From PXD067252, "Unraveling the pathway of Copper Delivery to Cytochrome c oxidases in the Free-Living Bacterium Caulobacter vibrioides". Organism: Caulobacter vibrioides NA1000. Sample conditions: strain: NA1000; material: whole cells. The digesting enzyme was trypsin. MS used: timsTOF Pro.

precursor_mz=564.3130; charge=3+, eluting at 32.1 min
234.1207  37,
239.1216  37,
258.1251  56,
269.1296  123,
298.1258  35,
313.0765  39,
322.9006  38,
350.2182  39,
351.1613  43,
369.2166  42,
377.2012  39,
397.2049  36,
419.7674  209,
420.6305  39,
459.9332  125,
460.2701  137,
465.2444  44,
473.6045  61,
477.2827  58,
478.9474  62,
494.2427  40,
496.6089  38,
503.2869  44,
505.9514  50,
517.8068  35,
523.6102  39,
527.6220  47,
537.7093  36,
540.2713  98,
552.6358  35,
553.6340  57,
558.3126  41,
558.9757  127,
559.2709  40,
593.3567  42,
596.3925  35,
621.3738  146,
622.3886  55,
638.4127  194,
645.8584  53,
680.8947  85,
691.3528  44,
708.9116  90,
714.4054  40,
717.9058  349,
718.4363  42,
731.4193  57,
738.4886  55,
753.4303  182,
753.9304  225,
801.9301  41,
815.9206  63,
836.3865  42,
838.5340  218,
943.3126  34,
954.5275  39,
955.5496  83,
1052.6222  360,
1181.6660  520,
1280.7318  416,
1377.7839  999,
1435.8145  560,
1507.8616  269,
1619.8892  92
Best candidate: ANAGPVEVDTVPLRPR (very strong)
Molecular formula: C73H123N23O23
Calculated mass: 1689.9162 Da
Explained intensity: 59%
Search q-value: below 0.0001
Protein match: Uncharacterized protein (CCNA_00906, A0A0H3C6S5)
Species: Caulobacter vibrioides
Order not shown by the fragments: T10-V11, P12-R16
Peak labels: 638.4127 y5, 838.5340 y7, 419.7674 y7^2, 477.2827 y8^2, 1052.6222 y9, 1181.6660 y10, 1280.7318 y11, 1377.7839 y12, 717.9058 y13^2, 753.4303 y14^2, 1619.8892 y15, 621.3738 y5-17, 517.8068 y9-18^2, 680.8947 y12-17^2, 708.9116 y13-18^2, 801.9301 y15-17^2, 836.3865 b9-17, 558.3126 precursor-18^3, 540.2713 int PVEVD, 753.9304 y14^2 iso1